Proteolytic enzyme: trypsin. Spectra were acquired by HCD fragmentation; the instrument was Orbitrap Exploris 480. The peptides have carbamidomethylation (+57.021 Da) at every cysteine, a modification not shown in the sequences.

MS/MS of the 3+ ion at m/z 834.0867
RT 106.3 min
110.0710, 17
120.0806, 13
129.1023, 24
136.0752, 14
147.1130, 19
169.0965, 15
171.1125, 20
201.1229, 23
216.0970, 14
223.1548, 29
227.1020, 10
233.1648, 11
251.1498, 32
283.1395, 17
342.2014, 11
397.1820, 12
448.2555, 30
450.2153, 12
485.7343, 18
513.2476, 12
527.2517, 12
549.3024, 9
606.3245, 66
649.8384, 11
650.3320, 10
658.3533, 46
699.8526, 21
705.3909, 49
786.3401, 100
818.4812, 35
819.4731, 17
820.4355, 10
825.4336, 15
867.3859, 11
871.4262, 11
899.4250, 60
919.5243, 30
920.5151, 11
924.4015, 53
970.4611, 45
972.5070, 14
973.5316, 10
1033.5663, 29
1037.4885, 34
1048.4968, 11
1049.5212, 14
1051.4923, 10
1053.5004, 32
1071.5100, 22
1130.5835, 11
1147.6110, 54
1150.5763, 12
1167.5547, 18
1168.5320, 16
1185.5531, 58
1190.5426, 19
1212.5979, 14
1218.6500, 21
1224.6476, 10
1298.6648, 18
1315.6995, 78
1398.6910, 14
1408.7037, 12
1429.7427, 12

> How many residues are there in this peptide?
It has 24 residues.

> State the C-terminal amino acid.
It is lysine (K).

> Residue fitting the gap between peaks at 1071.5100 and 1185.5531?
The gap is 114.0431, which matches asparagine (N), residue mass 114.0429.

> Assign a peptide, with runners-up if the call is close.
HIFDGTDIATNPANNTLVGTGPFK
Match probability: 0.99

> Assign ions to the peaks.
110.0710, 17 [imm(H)]
120.0806, 13 [imm(F)]
129.1023, 24 [y1-H2O+]
136.0752, 14 [none]
147.1130, 19 [y1+]
169.0965, 15 [internal-PA]
171.1125, 20 [none]
201.1229, 23 [none]
216.0970, 14 [internal-TN]
223.1548, 29 [a2+]
227.1020, 10 [none]
233.1648, 11 [none]
251.1498, 32 [b2+]
283.1395, 17 [internal-NPA]
342.2014, 11 [none]
397.1820, 12 [internal-NPAN]
448.2555, 30 [y4+]
450.2153, 12 [b8++]
485.7343, 18 [b9++]
513.2476, 12 [b4+]
527.2517, 12 [b10-H2O++]
549.3024, 9 [y5+]
606.3245, 66 [y6+]
649.8384, 11 [y13-NH3++]
650.3320, 10 [none]
658.3533, 46 [y13++]
699.8526, 21 [none]
705.3909, 49 [y7+]
786.3401, 100 [b7+]
818.4812, 35 [y8+]
819.4731, 17 [none]
820.4355, 10 [none]
825.4336, 15 [none]
867.3859, 11 [none]
871.4262, 11 [a8+]
899.4250, 60 [b8+]
919.5243, 30 [y9+]
920.5151, 11 [none]
924.4015, 53 [none]
970.4611, 45 [b9+]
972.5070, 14 [none]
973.5316, 10 [none]
1033.5663, 29 [y10+]
1037.4885, 34 [none]
1048.4968, 11 [none]
1049.5212, 14 [none]
1051.4923, 10 [none]
1053.5004, 32 [b10-H2O+]
1071.5100, 22 [b10+]
1130.5835, 11 [y11-NH3+]
1147.6110, 54 [y11+]
1150.5763, 12 [none]
1167.5547, 18 [none]
1168.5320, 16 [b11-NH3+]
1185.5531, 58 [b11+]
1190.5426, 19 [none]
1212.5979, 14 [none]
1218.6500, 21 [y12+]
1224.6476, 10 [none]
1298.6648, 18 [y13-NH3+]
1315.6995, 78 [y13+]
1398.6910, 14 [none]
1408.7037, 12 [none]
1429.7427, 12 [y14+]